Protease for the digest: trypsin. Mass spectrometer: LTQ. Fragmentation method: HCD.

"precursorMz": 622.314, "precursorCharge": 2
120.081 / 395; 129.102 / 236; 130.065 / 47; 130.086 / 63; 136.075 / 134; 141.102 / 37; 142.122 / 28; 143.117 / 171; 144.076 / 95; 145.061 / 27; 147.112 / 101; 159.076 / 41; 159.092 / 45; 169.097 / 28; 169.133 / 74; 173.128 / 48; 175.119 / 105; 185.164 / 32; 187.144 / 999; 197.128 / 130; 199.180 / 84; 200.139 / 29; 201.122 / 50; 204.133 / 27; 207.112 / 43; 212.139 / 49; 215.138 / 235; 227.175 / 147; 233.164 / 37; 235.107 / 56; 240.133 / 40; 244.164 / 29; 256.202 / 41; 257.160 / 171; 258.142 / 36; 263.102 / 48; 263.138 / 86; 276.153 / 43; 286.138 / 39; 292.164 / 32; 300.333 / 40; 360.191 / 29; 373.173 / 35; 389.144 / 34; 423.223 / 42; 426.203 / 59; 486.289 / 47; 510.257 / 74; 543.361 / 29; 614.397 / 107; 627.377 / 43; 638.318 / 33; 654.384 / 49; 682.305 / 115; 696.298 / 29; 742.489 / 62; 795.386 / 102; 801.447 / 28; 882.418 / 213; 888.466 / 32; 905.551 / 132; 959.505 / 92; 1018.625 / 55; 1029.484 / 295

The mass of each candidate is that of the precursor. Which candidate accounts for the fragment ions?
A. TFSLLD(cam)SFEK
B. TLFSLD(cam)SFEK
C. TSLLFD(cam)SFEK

The peptide is TLFSLD(cam)SFEK (B). For the b and y ions, the match counts are 6 for A, 9 for B and 5 for C.

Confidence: very likely
Identified fragments:
y1 147.112
y2 276.153
y3 423.223
y4 510.257
y5 682.305
y6 795.386
y7 882.418
y8 1029.484
b2 215.138
y1-H2O 129.102
y1-NH3 130.086
y2-H2O 258.142
b2-H2O 197.128
a2 187.144
internal-SL-CO 173.128
internal-SL 201.122
internal-FS-CO 207.112
internal-FS 235.107
internal-LD(cam) 286.138
internal-SLD(cam) 373.173
immonium F 120.081